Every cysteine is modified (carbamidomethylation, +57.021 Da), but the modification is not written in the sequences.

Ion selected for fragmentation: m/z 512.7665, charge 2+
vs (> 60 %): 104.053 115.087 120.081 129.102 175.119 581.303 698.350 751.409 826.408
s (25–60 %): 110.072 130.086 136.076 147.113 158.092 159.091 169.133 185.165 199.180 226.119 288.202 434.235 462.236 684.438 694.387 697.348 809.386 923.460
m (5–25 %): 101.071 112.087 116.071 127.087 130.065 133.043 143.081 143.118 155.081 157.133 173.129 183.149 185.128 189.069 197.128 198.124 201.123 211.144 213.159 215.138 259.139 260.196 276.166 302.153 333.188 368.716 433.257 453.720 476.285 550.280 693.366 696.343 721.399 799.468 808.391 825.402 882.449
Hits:
1. AAMGLFGTTR - high, 99%
Modifications: none
Chemical formula: C44H73N13O13S
Mass error: +1.3 ppm
Share of listed intensity explained: 34%
Bond coverage: 7 of 9
Protein match: Thiamine pyrophosphokinase (NCU08029, Q7SAL2)
Position in protein: 139-148
Neutral mass: 1023.518 Da
Order taken from the database: G7-T8
Peak labels: [(175.119, "y1"), (276.166, "y2"), (434.235, "y4"), (581.303, "y5"), (694.387, "y6"), (751.409, "y7"), (882.449, "y8"), (143.081, "b2"), (158.092, "y1-NH3"), (259.139, "y2-NH3"), (115.087, "a2"), (302.153, "int MGL"), (104.053, "Imm-M"), (112.087, "Imm-R-NH3"), (120.081, "Imm-F")]

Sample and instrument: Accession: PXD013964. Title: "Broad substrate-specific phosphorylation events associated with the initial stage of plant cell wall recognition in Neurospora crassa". The sample originates from Neurospora crassa. The sample: strain: FGSC 2489; genotype: wild type; medium: Vogel's salts, pre-grown on 2% sucrose; treatment: glucomannodextrins; dose: 2 mM; time: 2 minute. Protease used: trypsin. The peptides were measured on Q Exactive.